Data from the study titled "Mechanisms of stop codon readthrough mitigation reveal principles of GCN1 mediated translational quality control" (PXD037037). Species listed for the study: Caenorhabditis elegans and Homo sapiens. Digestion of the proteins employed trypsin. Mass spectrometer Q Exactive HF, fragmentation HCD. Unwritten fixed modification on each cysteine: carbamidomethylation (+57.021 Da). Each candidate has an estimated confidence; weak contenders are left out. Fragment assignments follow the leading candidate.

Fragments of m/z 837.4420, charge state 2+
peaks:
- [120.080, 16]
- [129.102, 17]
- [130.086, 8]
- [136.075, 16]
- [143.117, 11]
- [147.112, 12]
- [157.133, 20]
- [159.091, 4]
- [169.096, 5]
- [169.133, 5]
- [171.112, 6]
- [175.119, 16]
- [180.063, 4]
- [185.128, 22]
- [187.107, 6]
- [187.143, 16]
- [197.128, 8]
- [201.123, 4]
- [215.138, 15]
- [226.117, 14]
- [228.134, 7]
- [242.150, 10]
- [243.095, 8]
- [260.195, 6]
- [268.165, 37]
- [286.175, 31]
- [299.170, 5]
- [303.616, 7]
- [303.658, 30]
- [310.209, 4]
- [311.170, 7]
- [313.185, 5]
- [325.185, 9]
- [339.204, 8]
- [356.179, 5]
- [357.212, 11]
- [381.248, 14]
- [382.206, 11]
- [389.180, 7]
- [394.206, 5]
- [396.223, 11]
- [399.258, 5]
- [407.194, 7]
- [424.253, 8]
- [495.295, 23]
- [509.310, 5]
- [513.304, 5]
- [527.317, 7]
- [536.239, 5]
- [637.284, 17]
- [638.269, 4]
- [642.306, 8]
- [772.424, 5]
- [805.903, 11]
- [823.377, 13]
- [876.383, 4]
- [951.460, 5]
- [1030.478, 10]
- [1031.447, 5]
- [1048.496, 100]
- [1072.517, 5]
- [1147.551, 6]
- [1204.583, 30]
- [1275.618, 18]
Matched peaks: no ion series assigned
Best match: no confident match